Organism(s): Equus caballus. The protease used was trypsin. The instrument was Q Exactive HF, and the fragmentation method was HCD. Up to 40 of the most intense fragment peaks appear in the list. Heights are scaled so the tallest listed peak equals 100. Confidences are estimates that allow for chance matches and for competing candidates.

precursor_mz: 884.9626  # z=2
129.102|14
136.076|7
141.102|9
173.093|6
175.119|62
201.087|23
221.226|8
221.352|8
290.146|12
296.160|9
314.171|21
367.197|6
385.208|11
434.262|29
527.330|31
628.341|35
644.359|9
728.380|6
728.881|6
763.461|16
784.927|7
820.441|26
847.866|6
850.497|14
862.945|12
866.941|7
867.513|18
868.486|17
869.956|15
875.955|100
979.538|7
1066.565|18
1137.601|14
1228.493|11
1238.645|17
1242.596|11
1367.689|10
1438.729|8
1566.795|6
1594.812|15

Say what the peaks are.
y1 +R (175.119), y5 (527.330), y8 +SPR (867.513), y8^2 (434.262), y12^2 (628.341), y14^2 +AE (728.380), y15^2 +L (784.927), y16^2 +A (820.441), b2 +EA (201.087), b3 +L (314.171), b4 +A (385.208), b12 (1242.596), b16 (1594.812), y7-17 (763.461), y8-17 (850.497), y9-17 (979.538), y10-17 (1066.565), y11-17 (1137.601), y12-17 (1238.645), y13-17 (1367.689), y14-17 (1438.729), b3-18 (296.160), b4-18 (367.197), a2 (173.093), precursor-18^2 (875.955), y14^2 isotope (728.881)

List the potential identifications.
EALAETASESPRPALAR
Chance of being right: 99%